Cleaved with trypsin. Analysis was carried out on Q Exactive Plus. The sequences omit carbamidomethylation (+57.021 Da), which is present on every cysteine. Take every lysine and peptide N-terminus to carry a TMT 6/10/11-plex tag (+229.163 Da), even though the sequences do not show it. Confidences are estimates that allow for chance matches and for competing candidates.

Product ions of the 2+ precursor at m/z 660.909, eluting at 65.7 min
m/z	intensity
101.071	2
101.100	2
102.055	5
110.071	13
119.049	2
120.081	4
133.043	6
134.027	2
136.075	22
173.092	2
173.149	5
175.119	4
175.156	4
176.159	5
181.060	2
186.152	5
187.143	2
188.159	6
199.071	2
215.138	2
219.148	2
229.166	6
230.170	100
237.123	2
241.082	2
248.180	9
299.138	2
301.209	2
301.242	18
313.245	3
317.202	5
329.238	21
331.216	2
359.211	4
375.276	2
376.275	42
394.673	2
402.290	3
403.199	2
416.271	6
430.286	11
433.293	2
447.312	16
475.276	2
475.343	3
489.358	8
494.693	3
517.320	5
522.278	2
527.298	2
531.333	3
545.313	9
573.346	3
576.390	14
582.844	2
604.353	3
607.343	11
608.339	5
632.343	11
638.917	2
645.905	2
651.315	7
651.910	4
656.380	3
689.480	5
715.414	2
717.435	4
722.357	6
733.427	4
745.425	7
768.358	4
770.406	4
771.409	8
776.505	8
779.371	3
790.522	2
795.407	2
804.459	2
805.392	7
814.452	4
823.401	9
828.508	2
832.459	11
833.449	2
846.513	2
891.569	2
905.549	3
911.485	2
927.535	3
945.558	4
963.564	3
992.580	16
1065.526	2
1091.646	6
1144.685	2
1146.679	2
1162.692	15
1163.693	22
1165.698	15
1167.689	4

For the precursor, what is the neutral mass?
In daltons, 1319.803, from (m/z − 1.00728) × 2.

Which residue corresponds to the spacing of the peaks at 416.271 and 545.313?
A gap of 129.042 fits glutamate (E), residue mass 129.043.

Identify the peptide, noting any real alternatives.
VSESLSLK, probability 99%

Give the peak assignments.
102.055 → imm(E)
230.170 → intact tag
301.242 → a1
329.238 → b1
376.275 → y1
416.271 → b2
489.358 → y2
517.320 → a3
527.298 → b3-H2O
545.313 → b3
576.390 → y3
632.343 → b4
689.480 → y4
717.435 → a5
745.425 → b5
776.505 → y5
804.459 → a6
814.452 → b6-H2O
832.459 → b6
905.549 → y6
927.535 → b7-H2O
992.580 → y7

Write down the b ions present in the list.
b1, b2, b3, b4, b5 and b6.

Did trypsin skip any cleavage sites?
Zero missed sites.

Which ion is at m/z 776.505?
Ion y5 is the peak at m/z 776.505: the last 5 residues (SLSLK), charge 1+.

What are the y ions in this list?
y1, y2, y3, y4, y5, y6 and y7.